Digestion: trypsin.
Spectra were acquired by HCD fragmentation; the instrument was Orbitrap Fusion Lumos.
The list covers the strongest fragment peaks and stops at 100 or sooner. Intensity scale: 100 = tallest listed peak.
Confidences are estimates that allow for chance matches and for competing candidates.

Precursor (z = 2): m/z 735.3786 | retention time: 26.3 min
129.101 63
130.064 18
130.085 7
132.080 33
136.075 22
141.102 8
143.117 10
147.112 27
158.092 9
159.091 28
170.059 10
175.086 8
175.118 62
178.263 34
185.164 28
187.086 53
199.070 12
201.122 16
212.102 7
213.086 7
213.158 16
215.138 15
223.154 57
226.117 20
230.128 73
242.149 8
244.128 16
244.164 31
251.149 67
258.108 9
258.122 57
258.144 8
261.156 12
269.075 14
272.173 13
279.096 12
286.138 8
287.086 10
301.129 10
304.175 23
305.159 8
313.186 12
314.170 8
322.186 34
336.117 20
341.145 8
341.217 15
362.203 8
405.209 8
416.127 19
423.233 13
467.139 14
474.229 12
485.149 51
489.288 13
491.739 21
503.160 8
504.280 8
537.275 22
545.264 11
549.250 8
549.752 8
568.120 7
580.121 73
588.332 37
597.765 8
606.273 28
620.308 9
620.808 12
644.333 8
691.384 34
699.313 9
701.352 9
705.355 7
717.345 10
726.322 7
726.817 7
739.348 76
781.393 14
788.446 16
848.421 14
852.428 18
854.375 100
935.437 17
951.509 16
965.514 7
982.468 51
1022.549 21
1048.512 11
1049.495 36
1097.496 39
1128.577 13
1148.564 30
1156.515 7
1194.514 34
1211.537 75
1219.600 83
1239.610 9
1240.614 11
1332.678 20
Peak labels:
175.12  y1 +R
272.17  y2 +P
701.35  y6
848.42  y7 +F
1049.50  y9 +SN
1148.56  y10 +V
1219.60  y11 +A
1332.68  y12 +L
251.15  b2 +HL
322.19  b3 +A
158.09  y1-NH3
304.18  b3-H2O
223.15  a2
258.14  int AVS
341.15  int ENP
Call: HLAVSNFSVENPR
ID confidence: 0.99
Calculated monoisotopic mass: 1468.7423 Da
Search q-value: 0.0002
Neutral mass: 1468.743 Da